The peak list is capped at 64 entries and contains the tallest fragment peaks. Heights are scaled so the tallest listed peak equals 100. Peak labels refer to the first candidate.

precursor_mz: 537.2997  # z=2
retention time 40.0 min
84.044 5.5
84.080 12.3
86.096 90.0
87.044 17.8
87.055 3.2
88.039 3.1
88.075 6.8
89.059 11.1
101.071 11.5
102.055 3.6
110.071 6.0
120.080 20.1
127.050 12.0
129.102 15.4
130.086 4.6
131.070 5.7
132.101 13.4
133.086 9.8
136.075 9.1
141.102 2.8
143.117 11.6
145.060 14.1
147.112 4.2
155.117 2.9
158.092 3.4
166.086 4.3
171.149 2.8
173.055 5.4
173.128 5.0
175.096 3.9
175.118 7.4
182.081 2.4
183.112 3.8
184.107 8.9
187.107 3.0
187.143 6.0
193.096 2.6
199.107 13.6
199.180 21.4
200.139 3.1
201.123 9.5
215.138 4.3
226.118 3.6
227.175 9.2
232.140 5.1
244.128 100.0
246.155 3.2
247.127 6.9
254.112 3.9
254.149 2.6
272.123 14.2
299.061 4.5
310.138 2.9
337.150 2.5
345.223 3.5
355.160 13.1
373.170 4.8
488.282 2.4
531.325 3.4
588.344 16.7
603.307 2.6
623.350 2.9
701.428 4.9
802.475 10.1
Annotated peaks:
| m/z | ion |
|---|---|
| 244.128 | a2 |
| 86.096 | immonium L/I |
| 588.344 | y6 |
| 272.123 | b2 |
| 145.060 | a1 |
| 355.160 | b3-H2O |
| 802.475 | y8 |
| 201.123 | int VT |
| 175.118 | y1 |
| 187.143 | int TL-CO |
| 173.055 | b1 |
| 232.140 | y2 |
| 173.128 | int VT-CO |
| 701.428 | y7 |
| 373.170 | b3 |
| 215.138 | int TL |
| 254.112 | b2-H2O |
| 183.112 | int VT-H2O |
| 345.223 | y3 |
| 531.325 | y5 |
| 158.092 | y1-NH3 |
| 88.039 | immonium D |
| 187.107 | int SV |
Putative peptide: [+57.0215]-DVTLGSVLGR
Match probability: 0.85
Other possibilities: D[+57.0215]VTLGSVLGR (0.05)
The peaks do not settle the modification site.
Modifications: carbamidomethylation on the N-terminus | Calculated monoisotopic mass: 1072.5877 Da | Mass error: -2.6 ppm | Bond coverage: 8 of 9 | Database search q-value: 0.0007 | Precursor neutral mass: 1072.585 Da

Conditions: Conditions of this sample: genotype: wild type. Digested with trypsin. Fragmentation method: HCD.